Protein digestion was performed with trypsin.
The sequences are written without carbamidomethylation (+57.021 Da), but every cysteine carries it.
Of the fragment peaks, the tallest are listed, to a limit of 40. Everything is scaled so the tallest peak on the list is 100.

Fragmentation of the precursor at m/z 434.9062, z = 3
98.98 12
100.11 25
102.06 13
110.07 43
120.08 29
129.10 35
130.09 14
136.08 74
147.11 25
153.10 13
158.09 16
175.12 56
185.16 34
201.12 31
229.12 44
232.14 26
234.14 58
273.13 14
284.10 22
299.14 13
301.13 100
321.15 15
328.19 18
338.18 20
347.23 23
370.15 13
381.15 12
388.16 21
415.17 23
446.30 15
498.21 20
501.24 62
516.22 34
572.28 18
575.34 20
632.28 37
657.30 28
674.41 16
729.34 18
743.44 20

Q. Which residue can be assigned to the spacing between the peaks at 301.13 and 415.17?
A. Taking the difference yields 114.04, in agreement with asparagine (N), residue mass 114.04.

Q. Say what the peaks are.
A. y1 +K = 147.11, y2 +S = 234.14, y3 +I = 347.23, y4 +V = 446.30, y5 +E = 575.34, y6 +V = 674.41, b2 +YH = 301.13, b3 +N = 415.17, b4 +T = 516.22, y1-H2O = 129.10, y1-NH3 = 130.09, b4-H2O = 498.21, a2 = 273.13, int. IS = 201.12, int. VE = 229.12, int. VEV = 328.19, imm(E) = 102.06, imm(H) = 110.07, imm(Y) = 136.08

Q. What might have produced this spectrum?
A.
- YHNTIVEVISK - 99%
Apparently also in the isolation window: YHSLAPMYYR (3+, m/z 434.21): y1 = 175.12, y2 = 338.18, b3 = 388.16, b4 = 501.24, b5 = 572.28, y4 = 632.28, y5 = 729.34